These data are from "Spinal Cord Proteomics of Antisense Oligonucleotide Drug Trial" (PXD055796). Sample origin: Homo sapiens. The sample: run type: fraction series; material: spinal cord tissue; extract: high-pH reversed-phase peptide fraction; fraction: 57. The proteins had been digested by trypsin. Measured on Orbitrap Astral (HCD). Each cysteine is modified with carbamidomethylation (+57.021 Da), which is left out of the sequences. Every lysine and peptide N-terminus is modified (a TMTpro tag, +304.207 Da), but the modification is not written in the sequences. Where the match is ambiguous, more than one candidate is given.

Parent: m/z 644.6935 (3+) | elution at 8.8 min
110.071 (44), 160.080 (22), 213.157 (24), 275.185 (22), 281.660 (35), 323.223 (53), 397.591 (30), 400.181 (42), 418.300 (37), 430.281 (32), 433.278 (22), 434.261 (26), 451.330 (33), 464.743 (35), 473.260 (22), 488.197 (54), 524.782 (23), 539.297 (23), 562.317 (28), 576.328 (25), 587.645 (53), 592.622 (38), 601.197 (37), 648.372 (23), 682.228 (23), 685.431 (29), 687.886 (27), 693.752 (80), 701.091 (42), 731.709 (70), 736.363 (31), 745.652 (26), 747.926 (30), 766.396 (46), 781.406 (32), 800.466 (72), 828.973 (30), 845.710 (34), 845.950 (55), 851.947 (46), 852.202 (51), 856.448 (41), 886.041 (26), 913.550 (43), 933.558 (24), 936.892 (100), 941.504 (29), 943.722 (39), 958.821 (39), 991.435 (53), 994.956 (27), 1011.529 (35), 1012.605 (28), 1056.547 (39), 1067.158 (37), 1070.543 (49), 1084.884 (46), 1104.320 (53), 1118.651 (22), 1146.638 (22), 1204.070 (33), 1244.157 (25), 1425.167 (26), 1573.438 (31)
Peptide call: EQQETVLDGNLIIR, probability 0.85
Formula: C77[13C]7H143N21[15N]2O28 | Calculated mass: 1931.0648 Da | Error: -3.2 ppm | Share of listed intensity explained: 9% | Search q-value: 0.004 | Protein: Inter-alpha-trypsin inhibitor heavy chain H4 (ITIH4, Q14624) | Residues: 227-240 | Measured neutral mass: 1931.059 Da | Peptide ends: one end was not made by the enzyme
Identified fragments: 434.261: b1 | 562.317: b2 | 685.431: y6 | 800.466: y7 | 913.550: y8 | 1012.605: y9